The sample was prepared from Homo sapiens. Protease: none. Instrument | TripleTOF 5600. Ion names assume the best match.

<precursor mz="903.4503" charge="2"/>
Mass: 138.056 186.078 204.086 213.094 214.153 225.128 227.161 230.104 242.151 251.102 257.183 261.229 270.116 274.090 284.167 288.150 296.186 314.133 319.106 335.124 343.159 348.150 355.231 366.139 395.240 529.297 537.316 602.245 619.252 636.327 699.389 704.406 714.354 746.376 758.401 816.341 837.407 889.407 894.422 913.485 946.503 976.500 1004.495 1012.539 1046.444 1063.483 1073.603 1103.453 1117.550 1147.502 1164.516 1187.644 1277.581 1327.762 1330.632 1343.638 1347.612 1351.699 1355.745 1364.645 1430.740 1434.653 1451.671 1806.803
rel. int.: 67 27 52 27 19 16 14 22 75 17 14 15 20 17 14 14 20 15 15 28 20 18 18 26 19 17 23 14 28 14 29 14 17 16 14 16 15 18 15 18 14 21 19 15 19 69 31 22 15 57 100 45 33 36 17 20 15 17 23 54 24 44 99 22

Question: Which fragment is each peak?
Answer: y4 = 348.150, y7 +PAC = 619.252, y9 +RN = 889.407, y11 +SS = 1063.483, y12 +T = 1164.516, y13 +I = 1277.581, y14 +S = 1364.645, y15 +S = 1451.671, b2 +IQ = 242.151, b3 +L = 355.231, b5 +SS = 529.297, b10 = 1073.603, b10^2 = 537.316, b11 +N = 1187.644, b13 +PA = 1355.745, b17^2 = 837.407, y7-17 = 602.245, y11-17 = 1046.444, y12-17 = 1147.502, y14-17 = 1347.612, y15-17 = 1434.653, b2-17 = 225.128, a2 = 214.153, p-18^2 = 894.422, int. ACSG = 319.106

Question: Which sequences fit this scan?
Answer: IQLSSITSSRNPACSGAN, 99%

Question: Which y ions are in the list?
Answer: y4, y7, y9, y11, y12, y13, y14 and y15.

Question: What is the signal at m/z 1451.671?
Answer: The ion y15 accounts for m/z 1451.671: the last 15 residues (SSITSSRNPACSGAN), charge 1+.

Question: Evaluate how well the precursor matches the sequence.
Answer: The mass error is +6.8 ppm, as the calculated m/z is 903.4442.